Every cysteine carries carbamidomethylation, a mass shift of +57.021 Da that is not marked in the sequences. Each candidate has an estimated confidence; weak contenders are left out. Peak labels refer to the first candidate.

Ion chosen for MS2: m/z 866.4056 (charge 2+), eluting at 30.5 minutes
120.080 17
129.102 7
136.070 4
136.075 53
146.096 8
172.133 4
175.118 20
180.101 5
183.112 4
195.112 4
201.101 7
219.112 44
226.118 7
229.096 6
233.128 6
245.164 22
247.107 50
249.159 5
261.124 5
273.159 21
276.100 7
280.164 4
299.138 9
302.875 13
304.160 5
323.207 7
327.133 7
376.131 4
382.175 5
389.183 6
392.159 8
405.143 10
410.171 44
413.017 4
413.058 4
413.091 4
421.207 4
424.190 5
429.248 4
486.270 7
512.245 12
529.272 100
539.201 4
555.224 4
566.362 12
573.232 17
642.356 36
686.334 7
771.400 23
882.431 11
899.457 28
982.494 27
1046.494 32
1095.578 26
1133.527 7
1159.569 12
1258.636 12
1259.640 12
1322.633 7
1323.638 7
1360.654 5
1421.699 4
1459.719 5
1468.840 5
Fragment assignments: 120.08 [F immonium] | 136.08 [Y immonium] | 175.12 [y1] | 219.11 [a2] | 226.12 [PQ internal] | 229.10 [b2-H2O] | 247.11 [b2] | 261.12 [LM[Oxidation] internal] | 276.10 [M[Oxidation]Q internal] | 299.14 [YY-CO internal] | 304.16 [y2] | 327.13 [YY internal] | 382.18 [a3] | 389.18 [LM[Oxidation]Q internal] | 392.16 [b3-H2O] | 405.14 [M[Oxidation]QE internal] | 410.17 [b3] | 424.19 [YLM[Oxidation] internal] | 512.25 [y4-NH3] | 529.27 [y4] | 555.22 [b4-H2O] | 573.23 [b4] | 642.36 [y5] | 771.40 [y6] | 882.43 [y7-NH3] | 899.46 [y7] | 982.49 [y8-CH4SO] | 1046.49 [y8] | 1095.58 [y9-CH4SO] | 1159.57 [y9] | 1258.64 [y10-CH4SO] | 1259.64 [y10-CH4SO isotope] | 1322.63 [y10] | 1323.64 [y10 isotope] | 1421.70 [y11-CH4SO]
Call: [Acetyl]-GFYYLM[Oxidation]QELPQER
Confidence: 0.80
Alternative assignments: none found

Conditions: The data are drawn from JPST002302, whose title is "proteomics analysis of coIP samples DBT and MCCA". Derived from Mus musculus. Peptides were produced with trypsin as the protease. Setup: Q Exactive, HCD.